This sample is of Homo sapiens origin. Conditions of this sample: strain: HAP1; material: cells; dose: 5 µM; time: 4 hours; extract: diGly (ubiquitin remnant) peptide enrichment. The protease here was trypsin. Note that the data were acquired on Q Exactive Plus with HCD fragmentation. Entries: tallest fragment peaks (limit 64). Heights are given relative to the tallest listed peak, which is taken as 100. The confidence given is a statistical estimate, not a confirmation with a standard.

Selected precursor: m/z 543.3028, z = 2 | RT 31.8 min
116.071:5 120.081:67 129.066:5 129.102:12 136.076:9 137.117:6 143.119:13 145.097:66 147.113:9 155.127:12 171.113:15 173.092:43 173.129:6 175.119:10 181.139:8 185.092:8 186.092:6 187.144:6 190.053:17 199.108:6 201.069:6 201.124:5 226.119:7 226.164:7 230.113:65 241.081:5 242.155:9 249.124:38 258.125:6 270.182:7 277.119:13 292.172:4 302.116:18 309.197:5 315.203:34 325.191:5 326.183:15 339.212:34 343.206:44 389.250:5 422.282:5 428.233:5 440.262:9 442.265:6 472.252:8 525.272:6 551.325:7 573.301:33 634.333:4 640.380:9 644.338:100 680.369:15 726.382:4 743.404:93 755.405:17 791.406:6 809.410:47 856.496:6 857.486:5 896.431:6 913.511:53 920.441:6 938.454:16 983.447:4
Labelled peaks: y6 (644.338) | a2 (145.097) | b3 (230.113) | y9 (913.511) | y3 (343.206) | b2 (173.092) | y5 (573.301) | int(GL) (171.113) | y3-NH3 (326.183) | int(GL-CO) (143.119) | y1 (175.119) | y4 (472.252) | int(GLV) (270.182) | b5 (442.265) | y8 (856.496) | int(AG) (129.066) | b4-H2O (325.191) | y7-NH3 (726.382)
Ranking:
1. TAGLVATEPAR - very strong, 99%
Monoisotopic mass: 1084.5877 Da
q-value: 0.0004
Organism: Homo sapiens
Measured neutral mass: 1084.591 Da